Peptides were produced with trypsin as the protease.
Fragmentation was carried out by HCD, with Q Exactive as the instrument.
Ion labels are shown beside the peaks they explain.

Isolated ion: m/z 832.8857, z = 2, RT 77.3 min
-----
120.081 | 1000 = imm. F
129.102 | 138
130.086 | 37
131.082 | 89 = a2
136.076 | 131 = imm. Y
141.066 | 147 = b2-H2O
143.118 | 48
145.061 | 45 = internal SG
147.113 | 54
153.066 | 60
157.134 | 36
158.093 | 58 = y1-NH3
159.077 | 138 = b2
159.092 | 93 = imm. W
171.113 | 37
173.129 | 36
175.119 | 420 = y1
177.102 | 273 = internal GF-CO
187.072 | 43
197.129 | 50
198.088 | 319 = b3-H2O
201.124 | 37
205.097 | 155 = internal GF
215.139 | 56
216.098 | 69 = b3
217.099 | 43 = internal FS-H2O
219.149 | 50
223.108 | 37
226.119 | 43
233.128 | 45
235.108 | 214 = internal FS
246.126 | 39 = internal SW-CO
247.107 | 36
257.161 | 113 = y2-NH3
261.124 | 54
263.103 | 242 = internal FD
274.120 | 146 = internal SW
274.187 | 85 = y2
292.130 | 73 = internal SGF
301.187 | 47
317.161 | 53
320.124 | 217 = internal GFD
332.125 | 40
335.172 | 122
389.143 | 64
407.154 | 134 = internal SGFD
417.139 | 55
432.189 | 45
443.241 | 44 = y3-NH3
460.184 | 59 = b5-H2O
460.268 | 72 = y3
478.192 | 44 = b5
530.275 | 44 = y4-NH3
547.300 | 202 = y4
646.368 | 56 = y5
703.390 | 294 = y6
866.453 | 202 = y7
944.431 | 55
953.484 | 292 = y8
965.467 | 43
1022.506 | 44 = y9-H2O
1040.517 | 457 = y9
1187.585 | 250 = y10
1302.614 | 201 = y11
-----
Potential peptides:
1) ASGFDFSSYGVSWVR (90%)
PTMs: none
Precursor mass error: -3.7 ppm
Matched intensity: 82%
Cleavages seen: 13 of 14
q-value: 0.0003
Measured neutral mass: 1663.757 Da